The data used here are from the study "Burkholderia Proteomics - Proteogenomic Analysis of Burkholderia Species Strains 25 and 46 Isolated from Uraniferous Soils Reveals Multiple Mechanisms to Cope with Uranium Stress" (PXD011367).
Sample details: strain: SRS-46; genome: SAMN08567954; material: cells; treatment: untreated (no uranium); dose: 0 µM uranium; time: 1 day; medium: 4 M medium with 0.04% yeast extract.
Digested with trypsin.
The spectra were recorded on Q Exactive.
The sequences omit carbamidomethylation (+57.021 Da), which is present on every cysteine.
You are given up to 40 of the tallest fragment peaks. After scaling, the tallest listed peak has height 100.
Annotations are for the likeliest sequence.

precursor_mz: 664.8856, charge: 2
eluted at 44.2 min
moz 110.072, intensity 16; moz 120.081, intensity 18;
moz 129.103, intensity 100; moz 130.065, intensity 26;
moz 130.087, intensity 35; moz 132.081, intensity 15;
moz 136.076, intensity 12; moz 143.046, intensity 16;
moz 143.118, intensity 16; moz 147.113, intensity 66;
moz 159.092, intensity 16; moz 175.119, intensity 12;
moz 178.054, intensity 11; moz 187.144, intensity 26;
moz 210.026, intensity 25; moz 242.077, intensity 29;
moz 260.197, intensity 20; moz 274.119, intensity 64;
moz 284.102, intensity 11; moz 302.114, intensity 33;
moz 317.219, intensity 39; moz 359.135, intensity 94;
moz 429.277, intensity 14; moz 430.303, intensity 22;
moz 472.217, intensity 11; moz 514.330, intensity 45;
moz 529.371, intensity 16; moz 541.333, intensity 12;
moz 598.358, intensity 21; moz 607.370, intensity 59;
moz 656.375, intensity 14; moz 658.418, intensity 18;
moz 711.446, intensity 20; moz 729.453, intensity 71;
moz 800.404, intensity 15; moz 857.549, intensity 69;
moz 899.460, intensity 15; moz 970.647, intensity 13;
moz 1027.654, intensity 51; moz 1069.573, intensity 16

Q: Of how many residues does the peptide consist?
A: The peptide is 12 residues long.

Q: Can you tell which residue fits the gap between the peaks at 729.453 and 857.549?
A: Here the gap is 128.096, a match for lysine (K) with its residue mass of 128.095.

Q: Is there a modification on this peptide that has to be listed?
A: None.

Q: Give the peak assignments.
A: y_1 +K = 147.11, y_2 +L = 260.20, y_3 +G = 317.22, y_4 +L = 430.30, y_5 +V = 529.37, y_6 +E = 658.42, y_7 +A = 729.45, y_8 +K = 857.55, y_8(2+) = 429.28, y_10 +GL = 1027.65, y_10(2+) = 514.33, y_11(2+) +W = 607.37, b_2 +DW = 302.11, b_3 +G = 359.14, b_4 +L = 472.22, b_8 = 899.46, b_10 +LG = 1069.57, y_1-H2O = 129.10, y_1-NH3 = 130.09, y_7-H2O = 711.45, y_11-H2O(2+) = 598.36, b_2-H2O = 284.10, a_2 = 274.12, parent-NH3(2+) = 656.38, Imm-W = 159.09

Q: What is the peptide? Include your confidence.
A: DWGLKAEVLGLK - near certain, 99%

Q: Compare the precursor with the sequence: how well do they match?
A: With a calculated m/z of 664.8823, the error comes to +5.0 ppm.

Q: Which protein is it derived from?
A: Probable cytosol aminopeptidase (pepA, A0ABN5CRH2, Burkholderia cepacia), residues 220 to 231; the same sequence is also encoded elsewhere (other genes: 1).